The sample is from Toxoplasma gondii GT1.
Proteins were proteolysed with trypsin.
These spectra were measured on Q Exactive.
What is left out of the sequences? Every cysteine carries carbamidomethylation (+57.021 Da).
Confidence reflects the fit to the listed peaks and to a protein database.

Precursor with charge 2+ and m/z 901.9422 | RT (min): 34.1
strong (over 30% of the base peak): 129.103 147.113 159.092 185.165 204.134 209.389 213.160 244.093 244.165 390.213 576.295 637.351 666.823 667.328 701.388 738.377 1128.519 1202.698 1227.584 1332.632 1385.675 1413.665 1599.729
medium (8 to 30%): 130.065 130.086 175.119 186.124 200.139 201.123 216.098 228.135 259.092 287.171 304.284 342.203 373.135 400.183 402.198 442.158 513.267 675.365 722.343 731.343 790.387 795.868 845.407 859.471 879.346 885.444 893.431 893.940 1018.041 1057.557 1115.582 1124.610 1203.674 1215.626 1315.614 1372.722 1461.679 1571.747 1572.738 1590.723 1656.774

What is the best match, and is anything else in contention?
1. IVEEPSSRDDVWWGK, high, 99%

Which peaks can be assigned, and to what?
129.103 y1-H2O; 130.086 y1-NH3; 147.113 y1; 159.092 immonium W; 185.165 a2; 186.124 y2-H2O; 204.134 y2; 213.160 b2; 259.092 internal EE; 342.203 b3; 390.213 y3; 576.295 y4; 666.823 y11 2+; 667.328 y11 2+ isotope; 675.365 y5; 722.343 y12-H2O 2+; 731.343 y12 2+; 790.387 y6; 795.868 y13 2+; 845.407 y14 2+; 893.431 parent-NH3 2+; 893.940 parent-NH3 2+ isotope; 1128.519 b10; 1227.584 b11; 1315.614 y11-NH3; 1332.632 y11; 1385.675 a12; 1413.665 b12; 1461.679 y12; 1571.747 a13; 1572.738 a13 isotope; 1590.723 y13; 1599.729 b13; 1656.774 b14

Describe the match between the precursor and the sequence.
That is an error of +3.5 ppm, since the calculated m/z is 901.9390.

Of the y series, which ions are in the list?
y1, y2, y3, y4, y5, y6, y11, y12, y13 and y14.